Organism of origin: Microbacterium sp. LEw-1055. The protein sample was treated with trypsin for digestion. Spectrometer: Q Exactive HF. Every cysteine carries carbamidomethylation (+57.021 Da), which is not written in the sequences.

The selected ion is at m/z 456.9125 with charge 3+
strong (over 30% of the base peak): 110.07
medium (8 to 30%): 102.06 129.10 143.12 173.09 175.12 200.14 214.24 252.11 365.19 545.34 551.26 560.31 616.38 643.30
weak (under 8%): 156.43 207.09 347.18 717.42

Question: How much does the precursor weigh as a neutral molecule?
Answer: From (m/z − 1.00728) × 3 we get 1367.716 Da.

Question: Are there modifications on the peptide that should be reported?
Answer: No, none.

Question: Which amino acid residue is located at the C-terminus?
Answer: Lysine, K.

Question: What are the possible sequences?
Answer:
#1 HNIADTTALREK (high, 99%)

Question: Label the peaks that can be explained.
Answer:
imm E 102.06
imm H 110.07
y1-H2O 129.10
int TA 173.09
b2 252.11
b3-H2O 347.18
b3 365.19
y4 545.34
b5 551.26
y5 616.38
y6 717.42

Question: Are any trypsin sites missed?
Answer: Count: 1. Location: after R10.

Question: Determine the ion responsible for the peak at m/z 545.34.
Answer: The m/z 545.34 peak is y4, meaning the last 4 residues (LREK), charge 1+.